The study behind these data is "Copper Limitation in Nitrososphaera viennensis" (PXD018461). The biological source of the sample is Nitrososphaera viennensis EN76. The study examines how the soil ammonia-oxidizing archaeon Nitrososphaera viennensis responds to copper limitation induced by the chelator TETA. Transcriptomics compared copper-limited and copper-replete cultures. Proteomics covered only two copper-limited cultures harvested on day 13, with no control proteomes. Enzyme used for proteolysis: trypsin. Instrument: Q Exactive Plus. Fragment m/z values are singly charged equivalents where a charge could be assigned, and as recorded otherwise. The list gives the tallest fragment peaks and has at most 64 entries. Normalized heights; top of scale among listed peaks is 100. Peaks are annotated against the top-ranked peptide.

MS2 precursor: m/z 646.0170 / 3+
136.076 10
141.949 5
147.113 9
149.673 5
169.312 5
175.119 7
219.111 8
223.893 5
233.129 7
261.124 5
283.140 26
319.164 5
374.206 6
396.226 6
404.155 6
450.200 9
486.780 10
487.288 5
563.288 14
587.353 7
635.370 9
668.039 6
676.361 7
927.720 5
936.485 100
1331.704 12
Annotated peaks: 147.11 [y1], 319.16 [y3], 450.20 [y4], 563.29 [y5], 676.36 [y6], 936.49 [y8], 1331.70 [y12], 233.13 [int(PY-CO)], 261.12 [int(PY)], 283.14 [int(PGQ)], 374.21 [int(LPY)], 396.23 [int(PGQL)], 487.29 [int(LPYI)], 136.08 [imm(Y)]
Call: KYNAKPGQLPYILMGDK (90%)
Modified residues: none; Share of listed intensity explained: 74%; Cleavages seen: 7 of 16; Source protein: DNA-directed RNA polymerase subunit Rpo5 (rpoH, A0A060HJY2); Position in protein: 32-48